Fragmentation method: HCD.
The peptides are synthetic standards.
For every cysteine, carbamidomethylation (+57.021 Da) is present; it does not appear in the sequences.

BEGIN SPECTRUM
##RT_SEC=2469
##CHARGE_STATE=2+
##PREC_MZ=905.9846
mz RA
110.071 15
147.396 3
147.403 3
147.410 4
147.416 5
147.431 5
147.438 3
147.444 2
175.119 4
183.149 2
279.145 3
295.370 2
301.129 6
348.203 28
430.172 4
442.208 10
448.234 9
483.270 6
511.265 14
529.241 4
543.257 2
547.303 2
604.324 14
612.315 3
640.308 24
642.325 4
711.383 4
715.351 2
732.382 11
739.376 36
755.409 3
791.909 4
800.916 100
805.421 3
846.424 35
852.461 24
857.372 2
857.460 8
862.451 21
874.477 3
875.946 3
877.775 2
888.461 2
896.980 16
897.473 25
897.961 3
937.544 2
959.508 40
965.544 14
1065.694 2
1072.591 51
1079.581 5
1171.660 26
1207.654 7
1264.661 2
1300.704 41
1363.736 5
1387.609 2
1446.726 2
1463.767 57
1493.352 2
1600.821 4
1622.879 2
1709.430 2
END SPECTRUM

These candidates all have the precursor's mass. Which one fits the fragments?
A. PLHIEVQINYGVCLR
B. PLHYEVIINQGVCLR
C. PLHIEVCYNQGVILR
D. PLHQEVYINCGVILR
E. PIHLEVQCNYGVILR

B, PLHYEVIINQGVCLR.

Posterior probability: 0.99
Peak annotations:
- 110.071: H immonium
- 175.119: y1
- 183.149: a2
- 301.129: internal HY
- 348.203: b3
- 430.172: internal HYE
- 448.234: y3
- 483.270: a4
- 511.265: b4
- 529.241: internal HYEV
- 543.257: internal LHYE
- 547.303: y4
- 604.324: y5
- 612.315: a5
- 640.308: b5
- 711.383: a6
- 715.351: y6-17
- 732.382: y6
- 739.376: b6
- 791.909: y13-18(2+)
- 800.916: y13(2+)
- 846.424: y7
- 852.461: b7
- 857.460: y14(2+)
- 896.980: prec-18(2+)
- 897.473: prec-17(2+)
- 937.544: a8
- 959.508: y8
- 965.544: b8
- 1072.591: y9
- 1079.581: b9
- 1171.660: y10
- 1207.654: b10
- 1264.661: b11
- 1300.704: y11
- 1363.736: b12
- 1463.767: y12
- 1600.821: y13